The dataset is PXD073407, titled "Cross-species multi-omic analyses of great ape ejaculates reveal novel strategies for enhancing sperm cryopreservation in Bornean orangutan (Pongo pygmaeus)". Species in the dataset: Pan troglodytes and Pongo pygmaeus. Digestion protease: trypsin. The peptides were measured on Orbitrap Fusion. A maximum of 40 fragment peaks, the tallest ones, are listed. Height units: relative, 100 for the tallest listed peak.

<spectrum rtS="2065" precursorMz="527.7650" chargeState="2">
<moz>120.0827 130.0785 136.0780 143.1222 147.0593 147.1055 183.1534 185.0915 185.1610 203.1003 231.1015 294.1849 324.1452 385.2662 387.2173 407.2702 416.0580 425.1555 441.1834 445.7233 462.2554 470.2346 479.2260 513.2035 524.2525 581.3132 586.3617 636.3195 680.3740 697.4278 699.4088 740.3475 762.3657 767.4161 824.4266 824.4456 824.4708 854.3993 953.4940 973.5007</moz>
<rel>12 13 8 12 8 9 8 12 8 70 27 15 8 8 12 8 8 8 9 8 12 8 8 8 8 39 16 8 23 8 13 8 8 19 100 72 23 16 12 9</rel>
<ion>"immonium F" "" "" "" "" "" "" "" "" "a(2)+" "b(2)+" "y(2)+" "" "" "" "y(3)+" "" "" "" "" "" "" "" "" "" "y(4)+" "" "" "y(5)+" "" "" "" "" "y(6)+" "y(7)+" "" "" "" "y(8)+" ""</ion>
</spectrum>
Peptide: TEGSVC(pam)LFK (90%)
Mods: propionamide on C6
Calculated monoisotopic mass: 1053.5165 Da
Precursor mass error: -1.0 ppm
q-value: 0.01
Observed mass: 1053.515 Da
Order not shown by the fragments: F8-K9